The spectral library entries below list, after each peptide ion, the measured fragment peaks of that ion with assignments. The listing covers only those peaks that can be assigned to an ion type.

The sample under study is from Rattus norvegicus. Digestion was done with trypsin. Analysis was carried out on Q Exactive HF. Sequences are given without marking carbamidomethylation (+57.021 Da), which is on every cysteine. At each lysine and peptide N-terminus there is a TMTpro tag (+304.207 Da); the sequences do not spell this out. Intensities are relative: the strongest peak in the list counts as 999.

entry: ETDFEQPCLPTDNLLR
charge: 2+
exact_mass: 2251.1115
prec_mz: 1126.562
MZ: [120.081,158.092,175.119,271.177,288.203,305.214,371.175,401.287,406.262,428.178,434.257,498.303,515.330,535.305,541.262,630.357,650.332,654.344,684.302,769.402,797.399,811.432,828.457,898.448,926.443,941.541,1026.507,1036.493,1054.501,1181.597,1309.661,1438.713]
rel: [34,30,333,30,40,96,37,41,78,56,386,69,999,91,66,68,640,41,45,91,229,107,594,110,553,61,176,54,868,94,185,45]
label: ["imm(F)","y1-NH3","y1","y2-NH3","y2","intact tag","internal PCL","y3","a1","internal PTDN","b1","y4-NH3","y4","b2","internal PTDNL","y5","b3","internal PTDNLL","internal PCLPTD","a4","b4","y7-NH3","y7","a5","b5","y8","a6","b6-H2O","b6","y10-NH3","y11-NH3","y12-NH3"]
Match probability: 0.99